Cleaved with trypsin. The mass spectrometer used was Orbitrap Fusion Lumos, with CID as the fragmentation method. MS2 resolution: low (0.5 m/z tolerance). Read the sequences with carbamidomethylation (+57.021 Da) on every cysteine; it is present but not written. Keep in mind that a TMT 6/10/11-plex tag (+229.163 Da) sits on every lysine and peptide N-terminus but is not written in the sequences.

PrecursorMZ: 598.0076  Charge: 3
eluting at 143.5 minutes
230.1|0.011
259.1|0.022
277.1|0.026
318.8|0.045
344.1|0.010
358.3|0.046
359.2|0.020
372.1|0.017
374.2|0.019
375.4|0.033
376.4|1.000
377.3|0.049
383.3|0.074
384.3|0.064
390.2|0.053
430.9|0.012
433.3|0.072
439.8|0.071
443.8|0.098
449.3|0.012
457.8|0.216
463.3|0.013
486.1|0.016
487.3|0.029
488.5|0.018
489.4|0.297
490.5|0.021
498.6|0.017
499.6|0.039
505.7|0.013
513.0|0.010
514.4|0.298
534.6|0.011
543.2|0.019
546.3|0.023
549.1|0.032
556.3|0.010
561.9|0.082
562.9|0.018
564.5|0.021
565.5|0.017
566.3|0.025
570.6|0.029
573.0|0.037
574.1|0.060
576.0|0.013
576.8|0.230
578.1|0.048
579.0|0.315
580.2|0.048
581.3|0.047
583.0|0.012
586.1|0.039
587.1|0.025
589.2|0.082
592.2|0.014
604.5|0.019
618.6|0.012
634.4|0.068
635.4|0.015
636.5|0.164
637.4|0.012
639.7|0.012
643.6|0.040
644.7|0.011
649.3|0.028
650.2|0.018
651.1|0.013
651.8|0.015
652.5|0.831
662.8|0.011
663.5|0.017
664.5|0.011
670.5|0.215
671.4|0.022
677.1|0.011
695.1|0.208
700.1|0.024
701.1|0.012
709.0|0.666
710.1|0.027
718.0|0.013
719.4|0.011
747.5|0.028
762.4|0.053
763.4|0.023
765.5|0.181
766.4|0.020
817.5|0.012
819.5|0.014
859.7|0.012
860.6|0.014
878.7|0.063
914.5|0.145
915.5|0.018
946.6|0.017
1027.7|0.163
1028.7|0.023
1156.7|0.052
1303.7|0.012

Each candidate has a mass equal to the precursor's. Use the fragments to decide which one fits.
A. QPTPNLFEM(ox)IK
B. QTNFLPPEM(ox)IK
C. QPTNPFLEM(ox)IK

Select C (QPTNPFLEM(ox)IK).

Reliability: 99%
Fragment matches: 376.4 (y1); 652.5 (b9++ or b4-H2O); 709.0 (b10++); 579.0 (b8++); 514.4 (b7++); 489.4 (y2); 457.8 (b6++); 670.5 (b4); 765.5 (y4); 636.5 (y3); 1027.7 (b7); 914.5 (b6); 561.9 (y7++); 383.3 (y4++); 439.8 (y5++); 878.7 (y5); 1156.7 (b8); 377.3 (y1 isotope); 318.8 (y3++); 643.6 (b9-H2O++); 375.4 (b5-H2O++); 747.5 (y4-H2O); 700.1 (b10-H2O++); 1028.7 (b7 isotope); 671.4 (b4 isotope); 490.5 (y2 isotope); 766.4 (y4 isotope); 915.5 (b6 isotope); 637.4 (y3 isotope)